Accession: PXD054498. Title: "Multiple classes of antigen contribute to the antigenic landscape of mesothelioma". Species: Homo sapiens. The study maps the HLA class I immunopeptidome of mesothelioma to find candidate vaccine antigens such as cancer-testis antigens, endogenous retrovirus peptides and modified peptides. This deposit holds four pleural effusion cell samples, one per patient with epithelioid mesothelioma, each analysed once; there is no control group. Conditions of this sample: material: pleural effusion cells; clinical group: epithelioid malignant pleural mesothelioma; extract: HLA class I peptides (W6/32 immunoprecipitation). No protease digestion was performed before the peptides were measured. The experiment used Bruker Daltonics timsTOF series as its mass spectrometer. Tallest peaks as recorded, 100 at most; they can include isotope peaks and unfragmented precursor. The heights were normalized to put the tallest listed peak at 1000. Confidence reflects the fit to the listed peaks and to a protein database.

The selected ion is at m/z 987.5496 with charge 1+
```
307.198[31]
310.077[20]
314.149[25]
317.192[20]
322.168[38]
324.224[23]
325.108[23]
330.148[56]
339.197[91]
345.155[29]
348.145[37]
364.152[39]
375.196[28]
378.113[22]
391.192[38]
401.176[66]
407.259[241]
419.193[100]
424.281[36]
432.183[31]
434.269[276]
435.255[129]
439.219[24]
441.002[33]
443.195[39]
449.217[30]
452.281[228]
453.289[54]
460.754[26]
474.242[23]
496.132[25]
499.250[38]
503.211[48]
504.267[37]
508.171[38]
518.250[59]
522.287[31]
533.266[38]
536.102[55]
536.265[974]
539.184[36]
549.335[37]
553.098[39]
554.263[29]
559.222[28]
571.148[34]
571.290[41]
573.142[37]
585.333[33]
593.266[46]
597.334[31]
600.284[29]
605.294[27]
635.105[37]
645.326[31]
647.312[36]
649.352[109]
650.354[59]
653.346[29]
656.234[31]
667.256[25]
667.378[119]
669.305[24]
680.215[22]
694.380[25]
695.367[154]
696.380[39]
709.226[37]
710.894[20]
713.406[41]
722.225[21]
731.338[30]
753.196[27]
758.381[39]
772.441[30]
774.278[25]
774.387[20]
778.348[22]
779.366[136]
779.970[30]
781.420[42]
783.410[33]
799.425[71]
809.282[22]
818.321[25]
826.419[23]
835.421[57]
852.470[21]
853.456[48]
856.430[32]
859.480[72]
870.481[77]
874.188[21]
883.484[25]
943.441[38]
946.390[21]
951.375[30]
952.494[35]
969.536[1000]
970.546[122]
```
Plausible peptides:
  QPLLPYSAV	99%
Mods: none
Intensity explained: 58%
Bond coverage: 6 of 8
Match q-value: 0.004
What each peak is: precursor-H2O+ 969.54, y5+ 536.27, b4-H2O+ 434.27, b4+ 452.28, b6-NH3+ 695.37, b4-NH3+ 435.26, precursor-H2O+ M+1 970.55, y6+ 649.35, internal PYSA 419.19, b3+ 339.20, b8+ 870.48, y8+ 859.48, b7+ 799.43, y5-H2O+ 518.25, y6+ M+1 650.35, b4+ M+1 453.29, b8-NH3+ 853.46, b7-H2O+ 781.42, b6-NH3+ M+1 696.38, b5+ 549.34, a4+ 424.28, b6-H2O+ 694.38, y4+ 439.22, internal PLL 324.22, b8-H2O+ 852.47